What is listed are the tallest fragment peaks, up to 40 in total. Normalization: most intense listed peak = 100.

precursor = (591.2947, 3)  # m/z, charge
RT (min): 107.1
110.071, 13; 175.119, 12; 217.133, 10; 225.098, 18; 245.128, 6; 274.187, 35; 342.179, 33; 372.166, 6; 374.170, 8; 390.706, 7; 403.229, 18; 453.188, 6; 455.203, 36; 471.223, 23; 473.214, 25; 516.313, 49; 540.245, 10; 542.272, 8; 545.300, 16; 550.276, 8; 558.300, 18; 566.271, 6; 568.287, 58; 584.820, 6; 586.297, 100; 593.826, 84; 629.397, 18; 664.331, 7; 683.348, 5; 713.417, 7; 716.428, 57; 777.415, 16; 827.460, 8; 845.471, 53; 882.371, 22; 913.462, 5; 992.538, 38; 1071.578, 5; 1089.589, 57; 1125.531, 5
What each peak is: y5 664.331, y6 777.415, b4 453.188, b5 566.271, b8 882.371, y6-CH4SO 713.417, immonium H 110.071
Best match: (pyro)-QFHGLSNDILM(ox)QLEK
Posterior probability: 0.90
Mods: cyclisation to pyroglutamate on the N-terminus and oxidation on M11
Formula: C78H122N20O25S
Monoisotopic mass: 1770.8611 Da
Intensity explained: 8%
Backbone bonds with an ion: 5 of 14
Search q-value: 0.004
Residues the ladder does not order: Q1-G4, S6-D8, M11-K15
Likely interfering peptide: HSFTIPPFESLIEVR [z=3] - y1 175.119, b2 225.098, y2 274.187, b3 372.166, y3 403.229, b4 473.214, y4 516.313, b5 586.297, y5 629.397, b6 683.348, y6 716.428, y7 845.471, y8 992.538, y9 1089.589

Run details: Derived from Arabidopsis thaliana. The study asks how light and the E3 ligase COP1 control intron retention and nuclear detainment of intron-retained transcripts through the spliceosome during Arabidopsis seedling photomorphogenesis. For this proteomics part, tagged dominant cop1-6 suppressor proteins (DCS1–DCS6) were immunoprecipitated from overexpression lines, and co-purified proteins were identified to define the DCS interactomes and their links to the spliceosome. Experimental condition: genotype: DCS3 overexpression (HA tag); treatment: immunoprecipitation bait DCS3 (HA tag). Enzymatic digestion was performed using trypsin. Measured on Orbitrap Fusion (HCD).